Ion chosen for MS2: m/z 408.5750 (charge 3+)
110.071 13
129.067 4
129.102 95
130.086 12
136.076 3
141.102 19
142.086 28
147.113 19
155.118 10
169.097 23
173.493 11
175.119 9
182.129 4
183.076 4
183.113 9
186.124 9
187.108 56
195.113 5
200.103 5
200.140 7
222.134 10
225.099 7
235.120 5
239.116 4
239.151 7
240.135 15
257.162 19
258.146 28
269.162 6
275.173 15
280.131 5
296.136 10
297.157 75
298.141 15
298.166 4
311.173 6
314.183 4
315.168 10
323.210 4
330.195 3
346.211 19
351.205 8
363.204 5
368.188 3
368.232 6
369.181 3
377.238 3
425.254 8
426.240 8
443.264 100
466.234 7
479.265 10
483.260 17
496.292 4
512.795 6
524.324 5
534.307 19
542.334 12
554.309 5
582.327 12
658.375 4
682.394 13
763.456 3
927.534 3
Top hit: KAPAQK(cm)VPAQK
Estimated confidence: 75%
Fragment assignments: y1-H2O (129.102), y1-NH3 (130.086), y1 (147.113), b2-H2O (182.129), b2-NH3 (183.113), b2 (200.140), y4^2 (222.134), b5-NH3^2 (240.135), y2-H2O (257.162), y2-NH3 (258.146), y2 (275.173), int. PAQ (297.157), y3 (346.211), b4-NH3 (351.205), b4 (368.232), y4-H2O (425.254), y4-NH3 (426.240), y4 (443.264), b5-NH3 (479.265), int. PAQK(cm) (483.260), b5 (496.292), y9^2 (512.795), y5 (542.334), int. PAQK(cm)V (582.327), b6 (682.394), b7-H2O (763.456), y8 (927.534)

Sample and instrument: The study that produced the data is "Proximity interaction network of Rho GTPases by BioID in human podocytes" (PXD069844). Organism(s): Homo sapiens. Conditions of this sample: material: immortalized podocytes, streptavidin pulldown; treatment: BioID bait Cdc42; genotype: wild type. For digestion, trypsin was used. Spectra from Orbitrap Fusion.